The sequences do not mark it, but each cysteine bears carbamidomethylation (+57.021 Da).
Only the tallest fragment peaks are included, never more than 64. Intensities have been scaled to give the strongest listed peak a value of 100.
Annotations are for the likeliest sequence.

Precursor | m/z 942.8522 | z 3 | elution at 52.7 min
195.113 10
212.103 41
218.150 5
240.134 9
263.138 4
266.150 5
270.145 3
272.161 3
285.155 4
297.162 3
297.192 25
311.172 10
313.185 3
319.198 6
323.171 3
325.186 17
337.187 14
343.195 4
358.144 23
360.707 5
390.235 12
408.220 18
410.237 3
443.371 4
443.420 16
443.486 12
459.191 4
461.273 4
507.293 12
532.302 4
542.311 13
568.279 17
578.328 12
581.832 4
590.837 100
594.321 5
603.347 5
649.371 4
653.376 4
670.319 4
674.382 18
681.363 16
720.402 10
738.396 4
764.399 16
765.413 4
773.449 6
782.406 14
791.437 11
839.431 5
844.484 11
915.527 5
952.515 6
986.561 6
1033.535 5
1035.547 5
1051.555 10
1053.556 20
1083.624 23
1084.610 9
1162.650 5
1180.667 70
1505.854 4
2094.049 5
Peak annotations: 195.11 is internal PP, 212.10 is internal PGG, 218.15 is y2, 240.13 is internal PAA, 266.15 is internal PPA, 270.15 is internal TPA, 272.16 is b3, 285.16 is internal AAAA, 311.17 is internal PAAA, 313.19 is internal AAAV, 319.20 is y3, 325.19 is internal PGGL, 337.19 is internal PPAA, 358.14 is internal PPM[Dioxidation], 390.24 is y4, 410.24 is internal PAAAV, 459.19 is internal TPPM[Dioxidation], 461.27 is y5, 507.29 is internal PPAAAV, 532.30 is y6, 542.31 is y13(2+), 568.28 is internal PPM[Dioxidation]PL, 581.83 is y14-18(2+), 590.84 is y14(2+), 603.35 is y7, 674.38 is y8, 681.36 is internal PPM[Dioxidation]PLL, 773.45 is y9, 839.43 is b8, 844.48 is y10, 915.53 is y11, 952.52 is b9, 986.56 is y12, 1035.55 is b10-18, 1053.56 is b10, 1083.62 is y13, 1162.65 is y14-18, 1180.67 is y14
Proposed peptides: {"AVTPPM[Dioxidation]PLLTPATPGGLPPAAAVAAAAATAK": 0.85}
Chemical formula: C127H212N32O38S
Calculated mass: 2825.5361 Da
Explained intensity: 71%
Cleavages seen: 17 of 30
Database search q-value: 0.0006
Measured neutral mass: 2825.535 Da

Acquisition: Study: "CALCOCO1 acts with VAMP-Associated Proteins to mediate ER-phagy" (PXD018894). Sample origin: Homo sapiens. Sample details: strain: Flp-In T-REx HEK293; material: cell lysate; genotype: stable expression of EGFP-CALCOCO1; treatment: bait: EGFP-CALCOCO1; extract: GFP immunoprecipitate. Proteins were cut into peptides with trypsin. Note that the data were acquired on Q Exactive with HCD fragmentation.